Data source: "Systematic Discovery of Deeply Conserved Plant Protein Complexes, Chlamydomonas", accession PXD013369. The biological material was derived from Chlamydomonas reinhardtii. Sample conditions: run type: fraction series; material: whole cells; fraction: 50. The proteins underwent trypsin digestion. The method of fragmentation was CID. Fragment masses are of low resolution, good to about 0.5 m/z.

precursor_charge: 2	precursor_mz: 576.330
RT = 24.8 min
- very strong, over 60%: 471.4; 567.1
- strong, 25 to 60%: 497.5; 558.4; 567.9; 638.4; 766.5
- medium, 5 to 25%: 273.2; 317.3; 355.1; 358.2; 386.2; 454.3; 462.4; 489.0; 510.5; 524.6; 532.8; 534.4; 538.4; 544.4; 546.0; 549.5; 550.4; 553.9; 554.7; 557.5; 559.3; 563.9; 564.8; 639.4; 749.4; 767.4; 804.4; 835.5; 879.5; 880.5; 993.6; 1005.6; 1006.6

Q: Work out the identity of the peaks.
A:
  273.2 b3
  317.3 y3
  358.2 a4
  386.2 b4
  454.3 y4
  497.5 y9(2+)
  532.8 y10(2+)
  549.5 y5-H2O
  550.4 y5-NH3
  567.1 prec-H2O(2+)
  638.4 y6
  639.4 y6+i
  749.4 y7-NH3
  766.5 y7
  767.4 y7+i
  835.5 b8
  879.5 y8
  880.5 y8+i
  993.6 y9
  1005.6 b10
  1006.6 b10+i

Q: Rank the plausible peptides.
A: SANLQALHGLK - 99%